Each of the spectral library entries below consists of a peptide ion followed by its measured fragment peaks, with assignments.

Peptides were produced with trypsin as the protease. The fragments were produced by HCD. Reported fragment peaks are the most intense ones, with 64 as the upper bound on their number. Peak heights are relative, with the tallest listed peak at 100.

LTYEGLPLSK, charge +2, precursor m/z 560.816
142.123   17.9
147.112   4.2 (y1)
152.107   8.4
169.134   11.6
175.119   4.5
178.134   12.8
183.150   4.2
187.144   36.9 (a2)
197.128   16.9 (b2-H2O)
199.108   3.2
201.124   2.9
206.128   3.0
211.144   9.3
215.139   19.5 (b2)
216.135   3.0 (y2-H2O)
223.155   79.2
234.124   3.5
234.144   19.7 (y2)
237.123   23.2
251.150   54.1
257.136   2.4
260.197   3.2
263.106   28.1
265.118   23.0
268.165   2.3 (int(GLP))
285.135   5.0
293.113   14.4
298.176   7.9 (int(PLS))
326.172   3.7
350.136   12.1 (int(YEG))
360.193   5.1 (b3-H2O)
386.096   4.3
400.166   9.7
402.248   11.1
403.124   2.4
426.272   3.3 (y4-H2O)
444.282   100.0 (y4)
444.341   4.0
446.178   2.4
473.243   8.7
485.260   2.6
547.231   4.3
557.363   3.7 (y5)
582.302   30.6
592.294   3.6
604.306   18.8
610.300   46.8
614.387   42.3 (y6)
633.380   2.6
691.335   29.6
723.387   2.8
725.417   11.3 (y7-H2O)
734.413   9.7
743.428   37.0 (y7)
808.400   21.1
854.387   2.8
859.421   3.4
872.394   47.1
906.493   40.7 (y8)
931.531   3.0
948.089   2.6
979.411   2.4
1007.540   14.6 (y9)
1017.525   3.8
Confidence: very strong, 99%

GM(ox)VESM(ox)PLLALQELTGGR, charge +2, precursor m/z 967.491
140.852   1.7
140.862   2.3
147.112   2.2
159.092   2.7
175.119   2.7 (y1)
183.149   1.8
188.037   5.5
199.108   1.7
201.123   2.2 (int(VE-CO))
205.064   20.5 (b2)
227.101   1.8
229.118   6.4 (int(VE))
277.086   2.4
289.162   6.6 (y3)
301.186   9.4
304.132   10.0 (b3)
315.167   2.0
341.144   2.2
346.106   1.9
369.178   2.2 (b4-CH4SO)
390.209   7.9 (y4)
404.098   4.0
433.178   5.6 (b4)
475.169   2.8
503.292   8.4 (y5)
520.203   1.7 (b5)
540.267   7.5
585.236   2.2
603.250   2.5
632.333   6.1 (y6)
649.232   2.0 (b6-H2O)
667.249   2.6 (b6)
760.392   11.1 (y7)
765.444   1.8
774.846   2.6
835.380   1.7
844.441   4.9
845.424   2.5
873.483   20.3 (y8)
878.413   2.1
896.404   1.9
903.493   11.2
935.488   6.2 (prec-CH4SO++)
944.514   37.1 (y9)
964.421   1.7
991.508   1.8
1057.602   22.9 (y10)
1096.459   1.9
1170.688   5.5 (y11)
1267.496   1.7
1267.735   100.0 (y12)
1350.765   5.5 (y13-CH4SO)
1369.696   8.9
1370.740   8.8
1371.725   2.7
1414.776   7.2 (y13)
1437.801   13.5 (y14-CH4SO)
1501.781   8.8 (y14)
1548.693   5.8
1566.837   5.2 (y15-CH4SO)
1567.866   2.2
1630.837   6.2 (y15)
1631.864   2.0
1745.800   1.8
Confidence: very strong, 99%

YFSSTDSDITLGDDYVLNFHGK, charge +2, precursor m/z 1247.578
165.533   4.9
171.051   5.0
204.133   7.9 (y2)
283.143   52.3 (a2)
311.140   41.2 (b2)
341.193   31.6 (y3)
370.230   5.8
391.146   11.6 (int(SSTD))
488.259   22.7 (y4)
506.174   6.2
530.265   6.7
556.783   9.1
557.182   7.3
593.204   14.7
601.535   7.3
602.304   48.7 (y5)
603.296   7.5
630.548   6.3
701.469   7.5
715.390   40.9 (y6)
748.767   8.5
861.403   11.2
903.338   9.3 (b8)
977.519   25.5 (y8)
983.762   8.0
1092.554   13.0 (y9)
1123.461   7.9
1208.592   8.4
1232.575   7.9
1234.560   8.8
1264.590   100.0 (y11)
1265.615   67.3
1266.596   12.7
1337.595   9.0
1377.672   42.5 (y12)
1478.737   75.8 (y13)
1591.813   11.1 (y14)
1592.792   36.3
1794.873   11.8
1909.847   10.9
Confidence: very strong, 99%

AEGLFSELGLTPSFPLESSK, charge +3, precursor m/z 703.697
147.112   4.7 (y1)
155.081   3.0
157.097   5.7 (int(PS-CO))
167.081   4.5 (int(PS-H2O))
171.113   5.1 (int(GL))
173.093   24.9 (a2)
183.150   4.2 (int(PL-CO))
185.092   16.1 (int(PS))
201.087   21.8 (b2)
201.123   11.7
211.145   4.7 (int(PL))
215.138   4.1 (int(LT))
229.118   3.6
235.108   3.8 (int(FS))
258.108   29.4 (b3)
272.161   4.4 (int(GLT))
314.150   10.0
321.177   15.6 (y3)
330.682   3.7 (y6++)
340.188   11.3 (int(PLE))
343.198   14.3 (a4)
346.141   4.2 (int(FSE-H2O))
364.149   4.4 (int(FSE))
369.178   3.0
371.192   5.3 (b4)
385.246   4.7 (int(LGLT))
387.193   3.5
405.216   2.8 (int(GLFS))
427.220   5.6 (int(PLES))
429.214   3.2 (int(PSFP))
450.222   15.6 (y4)
490.267   3.3 (a5)
496.258   29.3 (y9++)
516.250   3.7
518.260   4.2 (b5)
524.362   2.8
546.777   3.2 (y10++)
563.303   2.9 (y5)
601.322   3.9
602.321   4.0
633.774   3.2
642.344   10.2 (y6-H2O)
653.334   3.9
660.356   100.0 (y6)
671.339   4.3 (int(PSFPLE))
737.393   3.0
739.371   5.8
748.392   4.0
758.393   3.0
807.428   26.5 (y7)
847.426   3.8 (b8)
876.457   5.8 (y8-H2O)
886.441   11.2 (b9-H2O)
894.461   30.2 (y8)
904.443   15.8 (b9)
973.504   8.6 (y9-H2O)
991.509   97.3 (y9)
994.532   3.7
1030.509   10.6
1092.568   13.8 (y10)
1177.572   4.1
1244.661   5.1 (y12-H2O)
1680.934   3.7
2125.975   3.9
Confidence: very strong, 99%

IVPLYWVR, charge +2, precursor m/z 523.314
147.112   1.4
159.091   1.7 (imm. W)
161.092   1.1
175.119   15.3 (y1)
183.133   1.5
183.149   46.9 (int(PL-CO))
185.165   46.8 (a2)
187.143   1.4
211.144   27.0 (int(PL))
213.159   10.8 (b2)
257.160   4.6 (y2-NH3)
274.188   5.5 (y2)
277.153   1.1 (int(LY))
286.155   1.2 (int(WV))
293.111   1.6
299.060   1.2
301.059   5.2
302.058   1.4
303.055   1.1
328.113   1.2
347.228   1.8
350.150   2.1 (int(YW))
359.026   1.5
374.207   7.4 (int(PLY))
389.251   1.5
414.725   1.1
417.237   31.5 (y6++)
443.237   4.6 (y3-NH3)
460.266   16.5 (y3)
516.203   1.2
517.307   1.5
560.285   5.9 (int(PLYW))
606.301   1.4 (y4-NH3)
623.245   1.4
623.329   93.3 (y4)
639.338   5.7
659.352   1.8 (int(PLYWV))
664.375   1.6
707.310   1.9
736.414   48.4 (y5)
752.417   2.2
815.460   1.9
815.616   1.7
816.441   2.2 (y6-NH3)
817.445   2.4
833.337   2.1
833.465   100.0 (y6)
906.494   2.3
Confidence: very strong, 99%

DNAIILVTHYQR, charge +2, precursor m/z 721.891
147.113   2.2
154.050   2.6
171.076   2.2
171.113   2.7
175.119   11.5 (y1)
185.055   2.9
185.129   2.3 (int(AI))
199.180   3.4 (int(II-CO))
201.123   2.7 (int(VT))
202.082   2.6 (a2)
212.067   3.3 (b2-H2O)
213.051   3.8 (b2-NH3)
227.175   3.4 (int(II))
229.120   2.3
230.055   3.6
230.077   74.2 (b2)
235.074   18.2
239.114   2.8 (int(TH))
273.120   7.8 (a3)
283.104   2.3 (b3-H2O)
286.140   3.9
292.096   16.0
299.172   2.8 (int(NAI))
301.114   100.0 (b3)
369.177   4.1
377.185   20.9
386.204   4.2 (a4)
397.174   3.5 (b4-NH3)
399.225   3.5
402.172   2.1
405.180   11.8
414.197   35.5 (b4)
433.180   2.6
458.753   4.2 (y7++)
459.750   2.7
466.242   12.1 (y3)
474.204   3.4
485.170   2.6
502.197   13.5
510.257   3.2 (b5-NH3)
515.299   7.5 (y8++)
520.207   23.1
527.282   11.5 (b5)
571.833   2.9 (y9++)
603.300   12.4 (y4)
605.295   12.4
610.296   4.2
615.276   2.7
633.291   4.5
636.279   3.1
669.868   2.4
678.321   2.8
704.348   39.7 (y5)
712.840   2.6
725.849   2.3
803.414   38.0 (y6)
804.843   2.5
861.447   2.9
916.498   74.0 (y7)
922.137   2.4
1029.583   81.0 (y8)
1142.669   10.2 (y9)
1213.692   3.7
1266.329   2.4
Confidence: very strong, 99%